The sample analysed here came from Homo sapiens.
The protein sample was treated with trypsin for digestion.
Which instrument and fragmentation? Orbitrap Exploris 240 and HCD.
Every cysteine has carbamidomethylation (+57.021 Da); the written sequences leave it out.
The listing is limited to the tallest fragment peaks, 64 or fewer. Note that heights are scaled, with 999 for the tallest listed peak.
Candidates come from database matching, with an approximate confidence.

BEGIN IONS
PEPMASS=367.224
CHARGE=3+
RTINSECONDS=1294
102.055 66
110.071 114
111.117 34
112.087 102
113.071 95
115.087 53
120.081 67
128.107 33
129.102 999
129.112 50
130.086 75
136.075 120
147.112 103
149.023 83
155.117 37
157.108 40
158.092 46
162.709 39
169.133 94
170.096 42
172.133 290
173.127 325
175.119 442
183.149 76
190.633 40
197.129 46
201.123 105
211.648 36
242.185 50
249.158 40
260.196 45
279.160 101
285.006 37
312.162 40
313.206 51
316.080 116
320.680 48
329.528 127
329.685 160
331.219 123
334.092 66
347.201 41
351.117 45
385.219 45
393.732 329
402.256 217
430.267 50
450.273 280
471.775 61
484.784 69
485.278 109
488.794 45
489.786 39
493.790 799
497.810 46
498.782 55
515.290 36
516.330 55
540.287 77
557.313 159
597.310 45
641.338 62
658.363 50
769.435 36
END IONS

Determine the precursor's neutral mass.
1098.650 Da = 3 × (m/z − 1.00728).

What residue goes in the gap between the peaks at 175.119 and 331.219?
The two peaks differ by 156.100; this matches arginine (R), residue mass 156.101.

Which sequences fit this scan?
LSLKTPERR
How sure: secure, 99%

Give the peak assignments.
y_1: 175.12
y_2: 331.22
y_4: 557.31
y_4++: 279.16
y_5: 658.36
y_5++: 329.69
y_6++: 393.73
y_7++: 450.27
y_8++: 493.79
y_8+++: 329.53
b_2: 201.12
b_7: 769.44
y_1-H2O: 157.11
y_1-NH3: 158.09
y_2-H2O: 313.21
y_4-NH3: 540.29
y_5-NH3: 641.34
y_5-H2O++: 320.68
y_8-H2O++: 484.78
y_8-NH3++: 485.28
a_2: 173.13
internal-LK: 242.19
internal-SLKT: 430.27
imm(E): 102.06
imm(R-NH3): 112.09
imm(R): 129.11